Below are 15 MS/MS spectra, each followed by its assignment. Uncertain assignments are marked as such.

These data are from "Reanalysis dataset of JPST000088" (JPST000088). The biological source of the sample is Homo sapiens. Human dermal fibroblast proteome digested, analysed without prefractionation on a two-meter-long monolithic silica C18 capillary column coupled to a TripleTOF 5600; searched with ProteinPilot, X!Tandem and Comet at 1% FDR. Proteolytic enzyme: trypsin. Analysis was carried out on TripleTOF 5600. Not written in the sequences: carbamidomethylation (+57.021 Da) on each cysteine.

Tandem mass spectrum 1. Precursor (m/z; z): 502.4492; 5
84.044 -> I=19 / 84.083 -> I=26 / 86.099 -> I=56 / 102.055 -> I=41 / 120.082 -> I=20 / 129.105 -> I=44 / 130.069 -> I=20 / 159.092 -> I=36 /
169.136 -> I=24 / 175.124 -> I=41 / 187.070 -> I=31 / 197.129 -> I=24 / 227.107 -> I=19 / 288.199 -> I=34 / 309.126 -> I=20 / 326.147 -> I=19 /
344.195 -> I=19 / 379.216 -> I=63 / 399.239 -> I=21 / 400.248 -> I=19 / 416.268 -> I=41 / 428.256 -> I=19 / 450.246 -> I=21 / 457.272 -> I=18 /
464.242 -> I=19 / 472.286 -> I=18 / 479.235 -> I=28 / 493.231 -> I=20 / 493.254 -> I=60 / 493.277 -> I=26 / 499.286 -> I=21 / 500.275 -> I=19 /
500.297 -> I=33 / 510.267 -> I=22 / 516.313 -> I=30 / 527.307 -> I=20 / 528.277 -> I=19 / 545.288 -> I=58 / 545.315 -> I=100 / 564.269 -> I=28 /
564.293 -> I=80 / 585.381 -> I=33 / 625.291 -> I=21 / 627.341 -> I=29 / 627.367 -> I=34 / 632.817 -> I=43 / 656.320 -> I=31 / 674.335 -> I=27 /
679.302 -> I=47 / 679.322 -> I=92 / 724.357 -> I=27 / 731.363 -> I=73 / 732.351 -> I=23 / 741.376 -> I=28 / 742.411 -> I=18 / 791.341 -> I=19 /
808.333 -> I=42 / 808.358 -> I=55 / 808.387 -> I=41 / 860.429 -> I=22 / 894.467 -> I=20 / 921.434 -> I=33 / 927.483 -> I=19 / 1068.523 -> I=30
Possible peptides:
#1 KIDAAQNWLADPNGGPEGEEQIR: almost certain
Peak labels:
288.199  y2
416.268  y3
545.315  y4
674.335  y5
731.363  y6
479.235  y8++
428.256  b4
499.286  b5
627.341  b6
741.376  b7
927.483  b8
464.242  b8++
399.239  y3-NH3
528.277  y4-NH3
724.357  b7-NH3
326.147  int(PNGG)
84.044  imm E-H2O
86.099  imm L/I
102.055  imm E
159.092  imm W

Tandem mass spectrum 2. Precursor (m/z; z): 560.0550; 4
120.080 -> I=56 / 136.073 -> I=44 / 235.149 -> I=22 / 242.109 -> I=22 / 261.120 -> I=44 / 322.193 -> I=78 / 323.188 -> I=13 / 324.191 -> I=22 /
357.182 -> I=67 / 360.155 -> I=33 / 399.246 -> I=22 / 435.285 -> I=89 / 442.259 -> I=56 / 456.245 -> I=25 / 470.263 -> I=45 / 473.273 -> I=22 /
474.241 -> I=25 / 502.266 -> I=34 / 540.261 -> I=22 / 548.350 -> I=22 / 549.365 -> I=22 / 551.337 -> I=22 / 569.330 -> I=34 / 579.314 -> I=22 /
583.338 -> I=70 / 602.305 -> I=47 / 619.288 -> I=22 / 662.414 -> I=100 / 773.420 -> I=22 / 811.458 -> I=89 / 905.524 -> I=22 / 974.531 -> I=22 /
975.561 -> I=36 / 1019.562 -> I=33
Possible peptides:
#1 VPTTGIIEYPFDLENIIFR: highly likely
Peak labels:
322.193  y2
548.350  y4
1019.562  y8
456.245  b5
569.330  b6
811.458  b8
974.531  b9
323.188  y5-NH3++
773.420  y6-H2O
360.155  int(PFD)
470.263  int(LENI)
120.080  imm F

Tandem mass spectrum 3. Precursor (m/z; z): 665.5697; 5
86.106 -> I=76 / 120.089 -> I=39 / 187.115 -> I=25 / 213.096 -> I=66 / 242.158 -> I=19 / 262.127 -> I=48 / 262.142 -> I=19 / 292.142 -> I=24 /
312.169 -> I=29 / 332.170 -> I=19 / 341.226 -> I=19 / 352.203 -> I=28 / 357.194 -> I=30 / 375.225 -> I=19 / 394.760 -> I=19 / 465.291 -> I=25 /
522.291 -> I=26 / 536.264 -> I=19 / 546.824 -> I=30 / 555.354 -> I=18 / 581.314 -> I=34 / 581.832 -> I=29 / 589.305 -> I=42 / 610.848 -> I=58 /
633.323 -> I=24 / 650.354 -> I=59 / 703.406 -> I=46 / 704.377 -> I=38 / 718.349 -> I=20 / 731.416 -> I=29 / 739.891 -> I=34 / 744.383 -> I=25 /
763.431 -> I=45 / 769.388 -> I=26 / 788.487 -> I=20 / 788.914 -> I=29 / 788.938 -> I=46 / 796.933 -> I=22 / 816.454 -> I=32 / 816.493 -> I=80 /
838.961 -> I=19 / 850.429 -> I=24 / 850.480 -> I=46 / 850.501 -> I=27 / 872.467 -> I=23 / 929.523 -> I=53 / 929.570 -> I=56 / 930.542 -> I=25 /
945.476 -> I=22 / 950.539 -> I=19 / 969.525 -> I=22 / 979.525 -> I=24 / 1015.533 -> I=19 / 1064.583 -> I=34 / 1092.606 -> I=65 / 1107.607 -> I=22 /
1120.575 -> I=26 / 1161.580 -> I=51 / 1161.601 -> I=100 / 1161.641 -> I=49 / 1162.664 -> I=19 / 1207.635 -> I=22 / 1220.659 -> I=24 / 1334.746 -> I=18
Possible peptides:
#1 LPINHQIIYQLQDVFNLLPDVSLQEFVK: highly likely
Peak labels:
522.291  y4
650.354  y5
763.431  y6
850.480  y7
1064.583  y9
1161.601  y10
581.314  y10++
703.406  b6
352.203  b6++
816.493  b7
929.570  b8
465.291  b8++
1092.606  b9
546.824  b9++
1220.659  b10
610.848  b10++
731.416  b12++
788.938  b13++
633.323  y5-NH3
816.454  y14-NH3++
1107.607  y19-H2O++
788.487  a7

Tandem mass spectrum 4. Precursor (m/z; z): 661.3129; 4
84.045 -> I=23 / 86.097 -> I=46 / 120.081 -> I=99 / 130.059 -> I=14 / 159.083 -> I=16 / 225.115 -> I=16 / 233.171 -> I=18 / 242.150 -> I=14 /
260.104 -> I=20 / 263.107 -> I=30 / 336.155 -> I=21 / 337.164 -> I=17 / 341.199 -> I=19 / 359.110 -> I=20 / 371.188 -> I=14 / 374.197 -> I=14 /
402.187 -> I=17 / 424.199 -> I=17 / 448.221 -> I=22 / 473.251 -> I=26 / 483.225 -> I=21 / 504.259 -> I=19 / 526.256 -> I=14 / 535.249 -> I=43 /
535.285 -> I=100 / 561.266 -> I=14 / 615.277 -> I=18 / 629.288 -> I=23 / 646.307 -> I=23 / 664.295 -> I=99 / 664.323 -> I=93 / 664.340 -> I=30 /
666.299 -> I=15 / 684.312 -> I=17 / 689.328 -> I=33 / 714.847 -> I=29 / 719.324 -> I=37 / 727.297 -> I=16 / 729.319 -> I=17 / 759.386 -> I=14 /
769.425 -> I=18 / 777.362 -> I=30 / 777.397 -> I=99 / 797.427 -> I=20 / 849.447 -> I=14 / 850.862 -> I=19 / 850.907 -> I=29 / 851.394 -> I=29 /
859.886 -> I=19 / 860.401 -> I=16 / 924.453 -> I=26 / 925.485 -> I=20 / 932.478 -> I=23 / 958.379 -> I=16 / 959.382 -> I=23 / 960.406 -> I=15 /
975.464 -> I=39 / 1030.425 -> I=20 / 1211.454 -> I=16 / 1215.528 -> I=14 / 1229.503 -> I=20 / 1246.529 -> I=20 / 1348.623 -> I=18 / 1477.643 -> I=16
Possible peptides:
#1 QLEEEDGSRDSPLFDFIESCLR: highly likely
Peak labels:
664.295  y5
777.397  y6
924.453  y7
242.150  b2
371.188  b3
629.288  b5
1246.529  b11
859.886  b15++
646.307  y5-H2O
759.386  y6-H2O
1229.503  b11-NH3
850.862  b15-H2O++
84.045  imm E-H2O
86.097  imm L/I
120.081  imm F

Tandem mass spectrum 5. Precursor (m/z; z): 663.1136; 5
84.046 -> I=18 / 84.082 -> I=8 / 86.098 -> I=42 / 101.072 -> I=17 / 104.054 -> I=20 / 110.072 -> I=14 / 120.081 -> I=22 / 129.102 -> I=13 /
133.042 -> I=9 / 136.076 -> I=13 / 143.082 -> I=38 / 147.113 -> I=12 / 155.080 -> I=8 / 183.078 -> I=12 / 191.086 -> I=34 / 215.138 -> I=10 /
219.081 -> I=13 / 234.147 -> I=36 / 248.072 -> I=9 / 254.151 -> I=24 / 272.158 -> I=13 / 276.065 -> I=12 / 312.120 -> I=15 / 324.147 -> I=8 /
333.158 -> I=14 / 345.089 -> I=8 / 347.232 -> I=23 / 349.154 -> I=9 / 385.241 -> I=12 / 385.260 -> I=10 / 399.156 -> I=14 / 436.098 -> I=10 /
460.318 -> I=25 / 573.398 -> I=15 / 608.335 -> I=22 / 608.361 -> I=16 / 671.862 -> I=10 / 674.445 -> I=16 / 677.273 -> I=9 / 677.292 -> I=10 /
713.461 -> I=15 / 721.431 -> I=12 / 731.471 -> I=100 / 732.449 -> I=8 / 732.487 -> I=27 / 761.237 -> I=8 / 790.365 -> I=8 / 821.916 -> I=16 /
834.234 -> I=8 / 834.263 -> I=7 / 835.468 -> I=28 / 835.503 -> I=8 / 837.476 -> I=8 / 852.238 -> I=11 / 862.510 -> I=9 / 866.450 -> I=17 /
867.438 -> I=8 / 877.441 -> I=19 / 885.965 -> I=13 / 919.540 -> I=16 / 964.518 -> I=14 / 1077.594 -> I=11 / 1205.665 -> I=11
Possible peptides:
#1 EAESCDCLQGFQLTHSLGGGTGSGMGTLLISK: more likely than not
#2 EAESCDCLQGFQLTHSLGGGTGSGMGTLLLSK: less likely
The sequence fits with Ile and with Leu.
Peak labels (top candidate):
147.113  y1
234.147  y2
347.232  y3
460.318  y4
573.398  y5
674.445  y6
731.471  y7
862.510  y8
919.540  y9
852.238  b7
129.102  y1-H2O
713.461  y7-H2O
183.078  b2-H2O
312.120  b3-H2O
399.156  b4-H2O
834.234  b7-H2O
215.138  int(LT)
248.072  int(SC)
276.065  int(CD)
333.158  int(QGF)
436.098  int(CDC)
84.046  imm E-H2O
84.082  imm K-NH3
86.098  imm L/I
101.072  imm Q
104.054  imm M
110.072  imm H
120.081  imm F
133.042  imm C(cam)

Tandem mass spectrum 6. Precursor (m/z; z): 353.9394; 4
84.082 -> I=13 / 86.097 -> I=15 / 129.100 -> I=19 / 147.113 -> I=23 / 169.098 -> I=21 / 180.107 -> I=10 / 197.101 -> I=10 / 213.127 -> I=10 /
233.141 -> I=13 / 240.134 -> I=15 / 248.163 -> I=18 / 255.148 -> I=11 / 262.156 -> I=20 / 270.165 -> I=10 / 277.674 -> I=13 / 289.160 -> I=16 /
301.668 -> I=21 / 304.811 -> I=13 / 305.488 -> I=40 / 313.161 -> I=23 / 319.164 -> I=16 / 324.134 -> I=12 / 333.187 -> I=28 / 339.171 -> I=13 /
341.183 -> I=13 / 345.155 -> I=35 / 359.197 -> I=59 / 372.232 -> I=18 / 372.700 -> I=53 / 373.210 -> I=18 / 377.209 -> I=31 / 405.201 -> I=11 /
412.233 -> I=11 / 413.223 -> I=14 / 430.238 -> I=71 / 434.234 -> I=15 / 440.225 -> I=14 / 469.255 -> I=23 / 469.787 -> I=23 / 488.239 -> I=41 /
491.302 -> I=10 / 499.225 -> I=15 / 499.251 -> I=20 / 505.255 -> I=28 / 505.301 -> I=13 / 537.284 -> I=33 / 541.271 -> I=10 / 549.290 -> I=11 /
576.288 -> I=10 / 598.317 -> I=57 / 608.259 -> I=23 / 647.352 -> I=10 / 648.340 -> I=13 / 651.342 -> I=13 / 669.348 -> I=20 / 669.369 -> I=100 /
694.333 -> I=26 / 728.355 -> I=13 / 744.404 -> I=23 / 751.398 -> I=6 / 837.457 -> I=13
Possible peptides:
#1 KTEAPAAPAAQETK: almost certain
Peak labels:
147.113  y1
248.163  y2
377.209  y3
505.255  y4
576.288  y5
647.352  y6
744.404  y7
372.700  y7++
359.197  b3
430.238  b4
598.317  b6
669.348  b7
837.457  b9
488.239  y4-NH3
213.127  b2-NH3
341.183  b3-H2O
651.342  b7-H2O
240.134  int(APA)
84.082  imm K-NH3

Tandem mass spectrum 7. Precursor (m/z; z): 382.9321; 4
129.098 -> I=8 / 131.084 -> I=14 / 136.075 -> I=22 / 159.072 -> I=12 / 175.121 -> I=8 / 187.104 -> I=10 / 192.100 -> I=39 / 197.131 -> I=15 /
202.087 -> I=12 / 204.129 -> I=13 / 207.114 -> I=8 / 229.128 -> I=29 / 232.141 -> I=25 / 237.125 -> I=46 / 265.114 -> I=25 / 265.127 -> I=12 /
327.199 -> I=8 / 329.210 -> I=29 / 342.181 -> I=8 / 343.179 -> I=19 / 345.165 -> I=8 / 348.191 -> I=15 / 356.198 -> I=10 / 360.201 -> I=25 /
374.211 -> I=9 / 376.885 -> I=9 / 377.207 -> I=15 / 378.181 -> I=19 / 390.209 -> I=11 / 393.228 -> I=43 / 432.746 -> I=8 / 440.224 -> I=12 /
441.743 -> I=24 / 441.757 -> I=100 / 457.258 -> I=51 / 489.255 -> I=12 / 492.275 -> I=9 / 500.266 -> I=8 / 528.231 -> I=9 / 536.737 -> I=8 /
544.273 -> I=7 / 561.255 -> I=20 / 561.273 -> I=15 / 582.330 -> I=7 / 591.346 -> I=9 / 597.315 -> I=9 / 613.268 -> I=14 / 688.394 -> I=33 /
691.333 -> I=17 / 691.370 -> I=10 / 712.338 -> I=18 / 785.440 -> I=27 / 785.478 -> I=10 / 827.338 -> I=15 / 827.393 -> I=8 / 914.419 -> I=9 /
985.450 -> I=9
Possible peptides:
#1 GTDVREPDDSPQGR: highly likely
Peak labels:
175.121  y1
232.141  y2
360.201  y3
457.258  y4
229.128  y4++
544.273  y5
378.181  b7++
536.737  b10++
343.179  y3-NH3
440.224  y4-NH3
131.084  a2

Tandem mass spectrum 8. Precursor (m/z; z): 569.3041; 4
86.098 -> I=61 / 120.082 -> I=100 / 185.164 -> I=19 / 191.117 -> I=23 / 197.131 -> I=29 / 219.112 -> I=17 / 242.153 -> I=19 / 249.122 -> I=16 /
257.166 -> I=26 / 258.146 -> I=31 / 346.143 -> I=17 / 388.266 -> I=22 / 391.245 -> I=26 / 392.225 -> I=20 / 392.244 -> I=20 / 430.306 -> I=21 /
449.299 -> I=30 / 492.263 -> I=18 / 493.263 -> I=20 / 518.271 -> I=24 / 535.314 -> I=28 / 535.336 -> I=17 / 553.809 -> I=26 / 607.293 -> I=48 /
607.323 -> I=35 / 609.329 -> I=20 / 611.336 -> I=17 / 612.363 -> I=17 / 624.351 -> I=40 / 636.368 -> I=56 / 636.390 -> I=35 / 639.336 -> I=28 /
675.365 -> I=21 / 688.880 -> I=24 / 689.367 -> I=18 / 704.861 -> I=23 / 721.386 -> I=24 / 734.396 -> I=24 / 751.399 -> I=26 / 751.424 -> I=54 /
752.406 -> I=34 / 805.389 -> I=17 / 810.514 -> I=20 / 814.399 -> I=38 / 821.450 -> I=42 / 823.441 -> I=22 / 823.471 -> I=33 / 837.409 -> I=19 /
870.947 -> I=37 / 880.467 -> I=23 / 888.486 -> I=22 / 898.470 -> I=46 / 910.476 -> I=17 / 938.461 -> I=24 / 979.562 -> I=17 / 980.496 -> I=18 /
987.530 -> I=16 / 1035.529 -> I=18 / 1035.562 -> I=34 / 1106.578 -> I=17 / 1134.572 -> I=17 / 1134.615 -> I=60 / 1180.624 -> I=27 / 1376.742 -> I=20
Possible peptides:
#1 VPTVSRPYSFIEFDTFIQK: highly likely
Peak labels:
535.314  y4
636.368  y5
751.399  y6
898.470  y7
197.131  b2
987.530  b9
1134.615  b10
624.351  b11++
1376.742  b12
258.146  y2-NH3
880.467  y7-H2O
980.496  y16-NH3++
86.098  imm L/I
120.082  imm F

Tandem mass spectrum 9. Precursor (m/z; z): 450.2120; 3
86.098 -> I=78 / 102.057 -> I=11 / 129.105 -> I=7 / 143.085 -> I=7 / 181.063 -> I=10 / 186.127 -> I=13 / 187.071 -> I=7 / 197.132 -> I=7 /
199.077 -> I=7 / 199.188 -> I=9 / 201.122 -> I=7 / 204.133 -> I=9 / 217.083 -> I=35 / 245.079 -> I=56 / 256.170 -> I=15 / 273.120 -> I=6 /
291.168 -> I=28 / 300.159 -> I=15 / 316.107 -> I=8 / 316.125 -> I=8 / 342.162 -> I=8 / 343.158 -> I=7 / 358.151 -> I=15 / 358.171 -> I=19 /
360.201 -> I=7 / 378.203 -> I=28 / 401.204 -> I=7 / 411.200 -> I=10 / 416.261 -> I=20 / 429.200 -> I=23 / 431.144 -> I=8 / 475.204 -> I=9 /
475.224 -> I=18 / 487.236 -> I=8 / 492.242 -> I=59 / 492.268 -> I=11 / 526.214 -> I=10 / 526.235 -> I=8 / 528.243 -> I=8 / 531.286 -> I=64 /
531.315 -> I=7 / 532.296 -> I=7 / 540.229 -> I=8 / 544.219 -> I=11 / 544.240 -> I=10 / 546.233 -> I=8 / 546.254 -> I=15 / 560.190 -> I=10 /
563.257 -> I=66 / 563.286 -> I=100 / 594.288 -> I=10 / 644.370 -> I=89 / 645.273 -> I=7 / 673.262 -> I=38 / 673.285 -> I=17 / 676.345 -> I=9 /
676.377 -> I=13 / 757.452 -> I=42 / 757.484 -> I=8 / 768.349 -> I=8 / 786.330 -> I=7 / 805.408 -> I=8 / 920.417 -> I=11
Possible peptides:
#1 DELADEIANSSGK: almost certain
Peak labels:
204.133  y2
291.168  y3
378.203  y4
492.242  y5
563.286  y6
805.408  y8
920.417  y9
245.079  b2
429.200  b4
544.219  b5
673.262  b6
546.254  y6-NH3
487.236  y10-H2O++
526.214  b5-H2O
768.349  b7-H2O
217.083  a2
401.204  a4
645.273  a6
187.071  int(AD)
273.120  int(ANS)
86.098  imm L/I

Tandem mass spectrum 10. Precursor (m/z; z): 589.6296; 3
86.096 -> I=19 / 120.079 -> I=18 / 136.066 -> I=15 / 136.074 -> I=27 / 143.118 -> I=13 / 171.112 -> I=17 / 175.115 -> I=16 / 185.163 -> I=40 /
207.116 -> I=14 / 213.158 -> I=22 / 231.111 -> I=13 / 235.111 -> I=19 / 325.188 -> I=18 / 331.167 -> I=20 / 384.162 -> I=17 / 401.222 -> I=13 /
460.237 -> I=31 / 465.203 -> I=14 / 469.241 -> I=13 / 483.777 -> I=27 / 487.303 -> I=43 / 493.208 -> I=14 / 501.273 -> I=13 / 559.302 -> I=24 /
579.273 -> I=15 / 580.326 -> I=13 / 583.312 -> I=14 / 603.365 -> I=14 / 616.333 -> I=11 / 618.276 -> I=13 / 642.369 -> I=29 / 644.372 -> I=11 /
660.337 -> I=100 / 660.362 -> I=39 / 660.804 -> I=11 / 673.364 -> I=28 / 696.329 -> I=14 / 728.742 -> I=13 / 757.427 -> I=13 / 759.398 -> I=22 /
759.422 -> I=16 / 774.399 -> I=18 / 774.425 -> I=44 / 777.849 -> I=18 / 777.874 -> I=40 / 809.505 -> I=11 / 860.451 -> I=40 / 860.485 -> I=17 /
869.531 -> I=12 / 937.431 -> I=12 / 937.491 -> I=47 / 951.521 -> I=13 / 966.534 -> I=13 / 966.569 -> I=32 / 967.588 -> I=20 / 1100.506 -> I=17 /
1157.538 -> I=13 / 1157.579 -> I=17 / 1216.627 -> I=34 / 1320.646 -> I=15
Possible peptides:
#1 VLYAYGYYTGEPSKR: almost certain
Peak labels:
487.303  y4
616.333  y5
673.364  y6
774.399  y7
937.491  y8
469.241  y8++
1157.579  y10
579.273  y10++
1320.646  y11
660.804  y11++
696.329  y12++
777.874  y13++
213.158  b2
460.237  y8-H2O++
185.163  a2
86.096  imm L/I
136.074  imm Y

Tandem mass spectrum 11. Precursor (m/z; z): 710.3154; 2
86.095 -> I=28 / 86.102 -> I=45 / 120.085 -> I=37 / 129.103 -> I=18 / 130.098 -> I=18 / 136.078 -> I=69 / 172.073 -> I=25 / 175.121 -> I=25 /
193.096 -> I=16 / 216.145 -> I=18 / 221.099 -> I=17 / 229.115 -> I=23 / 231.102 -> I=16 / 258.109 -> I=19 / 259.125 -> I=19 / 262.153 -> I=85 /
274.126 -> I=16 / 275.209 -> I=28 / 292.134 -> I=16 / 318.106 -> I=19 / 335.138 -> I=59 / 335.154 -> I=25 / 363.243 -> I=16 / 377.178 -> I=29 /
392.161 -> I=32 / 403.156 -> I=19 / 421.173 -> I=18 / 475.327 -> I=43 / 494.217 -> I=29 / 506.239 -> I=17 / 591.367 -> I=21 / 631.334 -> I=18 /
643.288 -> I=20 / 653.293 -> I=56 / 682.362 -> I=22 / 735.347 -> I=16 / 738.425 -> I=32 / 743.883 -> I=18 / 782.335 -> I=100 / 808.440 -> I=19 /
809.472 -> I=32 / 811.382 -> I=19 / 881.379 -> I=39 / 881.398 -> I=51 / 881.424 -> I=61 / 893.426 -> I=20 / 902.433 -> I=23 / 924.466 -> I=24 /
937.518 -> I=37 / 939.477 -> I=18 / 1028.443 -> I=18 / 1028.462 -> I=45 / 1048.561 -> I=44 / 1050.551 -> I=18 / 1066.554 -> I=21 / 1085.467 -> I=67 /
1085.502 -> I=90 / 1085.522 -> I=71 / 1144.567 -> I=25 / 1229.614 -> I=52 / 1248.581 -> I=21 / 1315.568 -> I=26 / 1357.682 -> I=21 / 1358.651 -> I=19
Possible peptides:
#1 NGYGFVEFEDSR: almost certain
Peak labels:
175.121  y1
262.153  y2
377.178  y3
653.293  y5
782.335  y6
881.398  y7
1028.462  y8
1085.502  y9
1248.581  y10
172.073  b2
335.138  b3
392.161  b4
318.106  b3-NH3
120.085  imm F
136.078  imm Y

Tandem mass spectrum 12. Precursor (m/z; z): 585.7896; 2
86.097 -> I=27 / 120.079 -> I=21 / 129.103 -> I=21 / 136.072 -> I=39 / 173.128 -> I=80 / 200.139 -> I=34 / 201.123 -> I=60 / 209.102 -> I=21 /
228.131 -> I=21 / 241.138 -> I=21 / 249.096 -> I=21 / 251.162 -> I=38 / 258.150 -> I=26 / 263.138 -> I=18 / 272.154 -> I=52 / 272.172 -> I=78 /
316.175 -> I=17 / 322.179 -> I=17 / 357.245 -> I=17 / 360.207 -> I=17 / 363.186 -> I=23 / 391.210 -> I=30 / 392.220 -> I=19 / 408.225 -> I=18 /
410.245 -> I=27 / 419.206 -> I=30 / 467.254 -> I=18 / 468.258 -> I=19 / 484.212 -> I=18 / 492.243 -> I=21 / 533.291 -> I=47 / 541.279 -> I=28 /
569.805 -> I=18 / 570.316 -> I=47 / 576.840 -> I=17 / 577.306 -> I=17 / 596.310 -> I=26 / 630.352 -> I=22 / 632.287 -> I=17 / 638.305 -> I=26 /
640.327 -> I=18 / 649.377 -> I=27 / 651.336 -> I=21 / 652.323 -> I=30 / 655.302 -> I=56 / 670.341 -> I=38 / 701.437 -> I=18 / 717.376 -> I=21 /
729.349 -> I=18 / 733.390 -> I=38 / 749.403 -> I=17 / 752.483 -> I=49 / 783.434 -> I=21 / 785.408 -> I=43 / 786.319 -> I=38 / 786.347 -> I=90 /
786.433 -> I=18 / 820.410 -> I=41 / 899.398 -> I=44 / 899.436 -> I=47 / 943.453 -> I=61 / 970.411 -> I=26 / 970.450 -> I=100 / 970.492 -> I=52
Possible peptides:
#1 SLALMYESEK: about even
Peak labels:
363.186  y3
655.302  y5
786.347  y6
970.450  y8
201.123  b2
129.103  y1-H2O
173.128  a2
86.097  imm L/I

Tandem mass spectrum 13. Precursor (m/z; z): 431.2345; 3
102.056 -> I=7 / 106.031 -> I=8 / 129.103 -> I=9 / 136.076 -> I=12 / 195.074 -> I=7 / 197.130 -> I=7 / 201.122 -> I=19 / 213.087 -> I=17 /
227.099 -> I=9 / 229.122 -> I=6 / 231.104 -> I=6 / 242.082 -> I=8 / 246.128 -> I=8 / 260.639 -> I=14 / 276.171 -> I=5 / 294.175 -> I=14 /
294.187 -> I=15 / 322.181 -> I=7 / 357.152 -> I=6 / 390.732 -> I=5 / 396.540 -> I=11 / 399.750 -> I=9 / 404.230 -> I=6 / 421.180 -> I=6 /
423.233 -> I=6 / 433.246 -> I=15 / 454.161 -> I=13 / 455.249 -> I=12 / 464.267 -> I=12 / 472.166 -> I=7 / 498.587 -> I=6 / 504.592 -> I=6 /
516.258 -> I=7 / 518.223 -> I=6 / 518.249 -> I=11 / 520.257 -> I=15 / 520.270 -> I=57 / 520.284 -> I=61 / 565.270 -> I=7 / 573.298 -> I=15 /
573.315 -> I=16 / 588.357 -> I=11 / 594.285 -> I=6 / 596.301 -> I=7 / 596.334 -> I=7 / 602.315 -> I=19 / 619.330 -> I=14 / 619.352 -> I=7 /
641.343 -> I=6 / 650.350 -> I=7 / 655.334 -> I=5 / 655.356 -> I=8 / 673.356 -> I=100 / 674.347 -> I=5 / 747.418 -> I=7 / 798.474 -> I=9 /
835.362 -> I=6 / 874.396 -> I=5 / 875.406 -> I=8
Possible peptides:
#1 KVESTGAVPEFK: more likely than not
Peak labels:
520.270  y4
260.639  y4++
619.352  y5
747.418  y7
602.315  b6
673.356  b7
573.298  b11++
129.103  y1-H2O
276.171  y2-H2O
655.334  b7-H2O
102.056  imm E

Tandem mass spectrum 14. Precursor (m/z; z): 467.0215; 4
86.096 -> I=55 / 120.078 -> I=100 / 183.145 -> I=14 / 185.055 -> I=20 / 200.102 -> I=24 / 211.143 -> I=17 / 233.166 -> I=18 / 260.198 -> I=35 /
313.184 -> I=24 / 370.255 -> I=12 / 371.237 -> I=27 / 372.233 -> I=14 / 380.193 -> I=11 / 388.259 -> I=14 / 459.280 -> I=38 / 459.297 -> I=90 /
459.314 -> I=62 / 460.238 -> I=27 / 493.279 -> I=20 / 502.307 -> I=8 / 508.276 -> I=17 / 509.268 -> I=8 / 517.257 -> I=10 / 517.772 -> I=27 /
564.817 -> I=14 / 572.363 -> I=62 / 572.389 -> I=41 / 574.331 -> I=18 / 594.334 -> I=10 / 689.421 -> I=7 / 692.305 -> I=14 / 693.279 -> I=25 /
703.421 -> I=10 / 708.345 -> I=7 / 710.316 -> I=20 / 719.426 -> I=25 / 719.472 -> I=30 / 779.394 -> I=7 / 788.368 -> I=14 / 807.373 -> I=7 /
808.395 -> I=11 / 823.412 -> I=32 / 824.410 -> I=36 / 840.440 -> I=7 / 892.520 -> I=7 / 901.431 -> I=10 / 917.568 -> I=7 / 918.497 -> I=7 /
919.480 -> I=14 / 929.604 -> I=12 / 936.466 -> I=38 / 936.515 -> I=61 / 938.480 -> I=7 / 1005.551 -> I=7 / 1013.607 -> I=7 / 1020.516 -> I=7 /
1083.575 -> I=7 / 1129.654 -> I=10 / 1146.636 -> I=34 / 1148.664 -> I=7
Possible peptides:
#1 DNTIEHLLPLFLAQLK: highly likely
Peak labels:
260.198  y2
388.259  y3
459.297  y4
572.389  y5
929.604  y8
710.316  b6
823.412  b7
1146.636  b10
371.237  y3-NH3
692.305  b6-H2O
693.279  b6-NH3
460.238  b8-NH3++
508.276  b9-H2O++
564.817  b10-H2O++
380.193  int(IEH)
493.279  int(IEHL)
86.096  imm L/I
120.078  imm F

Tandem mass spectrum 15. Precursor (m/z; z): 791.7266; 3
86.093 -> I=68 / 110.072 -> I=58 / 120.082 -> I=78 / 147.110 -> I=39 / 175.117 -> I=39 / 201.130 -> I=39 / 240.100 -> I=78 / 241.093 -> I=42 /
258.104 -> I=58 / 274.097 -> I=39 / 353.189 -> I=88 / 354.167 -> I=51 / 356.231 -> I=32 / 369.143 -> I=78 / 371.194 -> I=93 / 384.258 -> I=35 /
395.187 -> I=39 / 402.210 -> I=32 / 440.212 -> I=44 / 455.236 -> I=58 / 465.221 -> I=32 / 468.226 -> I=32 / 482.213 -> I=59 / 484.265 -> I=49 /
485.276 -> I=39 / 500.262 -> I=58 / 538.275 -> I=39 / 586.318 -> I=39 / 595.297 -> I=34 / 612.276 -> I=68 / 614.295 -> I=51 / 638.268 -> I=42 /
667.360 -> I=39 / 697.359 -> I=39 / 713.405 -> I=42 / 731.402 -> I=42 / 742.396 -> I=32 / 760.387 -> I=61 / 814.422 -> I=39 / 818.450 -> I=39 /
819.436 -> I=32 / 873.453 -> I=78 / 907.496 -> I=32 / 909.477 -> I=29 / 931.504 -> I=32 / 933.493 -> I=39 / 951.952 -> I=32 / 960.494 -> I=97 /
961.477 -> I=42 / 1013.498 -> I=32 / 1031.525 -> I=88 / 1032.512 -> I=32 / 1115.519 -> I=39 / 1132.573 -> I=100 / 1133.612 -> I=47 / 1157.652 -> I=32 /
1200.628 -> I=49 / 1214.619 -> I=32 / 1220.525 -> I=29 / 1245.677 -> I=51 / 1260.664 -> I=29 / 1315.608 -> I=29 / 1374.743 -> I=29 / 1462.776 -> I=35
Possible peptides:
#1 EQLEQELEELTASLFEEAHK: highly likely
Peak labels:
873.453  y7
960.494  y8
1031.525  y9
1132.573  y10
1245.677  y11
371.194  b3
595.297  y5-H2O
1013.498  y9-H2O
240.100  b2-H2O
353.189  b3-H2O
354.167  b3-NH3
110.072  imm H
120.082  imm F